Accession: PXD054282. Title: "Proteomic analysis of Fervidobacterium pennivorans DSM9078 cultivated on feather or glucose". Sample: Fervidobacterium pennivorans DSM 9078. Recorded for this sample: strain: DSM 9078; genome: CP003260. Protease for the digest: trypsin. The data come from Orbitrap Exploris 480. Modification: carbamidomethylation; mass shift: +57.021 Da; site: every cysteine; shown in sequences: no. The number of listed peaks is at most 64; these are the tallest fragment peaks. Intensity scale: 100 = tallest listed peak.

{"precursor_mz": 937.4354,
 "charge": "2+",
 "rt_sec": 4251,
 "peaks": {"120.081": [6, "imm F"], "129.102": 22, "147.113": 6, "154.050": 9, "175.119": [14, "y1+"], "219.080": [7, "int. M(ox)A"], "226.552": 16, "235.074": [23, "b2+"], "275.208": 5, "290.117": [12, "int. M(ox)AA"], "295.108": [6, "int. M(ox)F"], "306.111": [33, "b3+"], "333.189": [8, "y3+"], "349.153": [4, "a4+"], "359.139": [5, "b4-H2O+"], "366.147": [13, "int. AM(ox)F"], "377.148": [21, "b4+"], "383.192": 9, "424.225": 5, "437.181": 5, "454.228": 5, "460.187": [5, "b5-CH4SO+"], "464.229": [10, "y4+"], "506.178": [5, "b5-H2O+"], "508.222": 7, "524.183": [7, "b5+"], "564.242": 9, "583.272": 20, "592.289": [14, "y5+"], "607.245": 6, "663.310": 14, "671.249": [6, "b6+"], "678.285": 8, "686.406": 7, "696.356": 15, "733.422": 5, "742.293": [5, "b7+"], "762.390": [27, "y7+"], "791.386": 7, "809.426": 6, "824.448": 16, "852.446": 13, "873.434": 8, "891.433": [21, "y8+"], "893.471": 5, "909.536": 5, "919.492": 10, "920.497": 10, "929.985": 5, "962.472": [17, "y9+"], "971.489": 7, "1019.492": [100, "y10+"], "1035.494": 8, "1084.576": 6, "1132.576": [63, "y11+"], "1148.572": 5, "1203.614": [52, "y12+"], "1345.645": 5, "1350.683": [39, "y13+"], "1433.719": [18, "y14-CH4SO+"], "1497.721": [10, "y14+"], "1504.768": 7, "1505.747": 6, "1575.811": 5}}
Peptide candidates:
- SM(ox)AAM(ox)FALGAEGIQMGTR (high)
Share of listed intensity explained: 64%
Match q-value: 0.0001
Protein's organism: Fervidobacterium pennivorans
Neutral mass: 1872.856 Da
Order not fixed by the main ion series: S1-M2, G12-I13, G16-T17